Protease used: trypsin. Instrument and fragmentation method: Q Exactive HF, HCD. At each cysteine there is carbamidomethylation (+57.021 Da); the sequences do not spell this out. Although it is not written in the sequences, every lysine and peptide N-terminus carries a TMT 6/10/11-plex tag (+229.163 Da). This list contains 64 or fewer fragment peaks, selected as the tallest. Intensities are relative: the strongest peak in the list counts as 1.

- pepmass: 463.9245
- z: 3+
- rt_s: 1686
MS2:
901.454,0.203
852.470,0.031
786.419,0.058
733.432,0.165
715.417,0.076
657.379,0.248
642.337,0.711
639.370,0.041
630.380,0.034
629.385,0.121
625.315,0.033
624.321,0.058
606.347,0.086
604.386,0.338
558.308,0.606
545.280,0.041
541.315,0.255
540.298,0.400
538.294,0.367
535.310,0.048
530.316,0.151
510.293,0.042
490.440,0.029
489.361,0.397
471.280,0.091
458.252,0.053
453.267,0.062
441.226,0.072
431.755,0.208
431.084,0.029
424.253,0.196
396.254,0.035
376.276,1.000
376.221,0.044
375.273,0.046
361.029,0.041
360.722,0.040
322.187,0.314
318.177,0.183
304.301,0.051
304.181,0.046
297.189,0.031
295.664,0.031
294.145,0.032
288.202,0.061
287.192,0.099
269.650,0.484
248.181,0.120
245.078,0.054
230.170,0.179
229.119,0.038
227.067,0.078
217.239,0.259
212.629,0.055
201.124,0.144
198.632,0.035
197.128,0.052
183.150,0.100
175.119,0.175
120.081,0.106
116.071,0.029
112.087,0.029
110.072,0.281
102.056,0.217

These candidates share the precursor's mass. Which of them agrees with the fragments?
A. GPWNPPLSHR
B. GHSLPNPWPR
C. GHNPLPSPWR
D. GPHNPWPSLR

(C)

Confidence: 0.99
Peaks accounted for: imm H 110.072; imm R-NH3 112.087; y1 175.119; b2++ 212.629; whole tag 230.170; b3++ 269.650; b1 287.192; b4++ 318.177; a2 396.254; b2 424.253; y3-NH3 441.226; y3 458.252; b3 538.294; y4 545.280; y5-H2O 624.321; y5-NH3 625.315; y5 642.337; y7 852.470
Further peaks fit a co-eluting peptide: GPSSVEDIK, charge 3, m/z 463.94; its peaks: y1 376.276; b3 471.280; y2 489.361; b4 558.308; y3 604.386; b5 657.379; y4 733.432; b6 786.419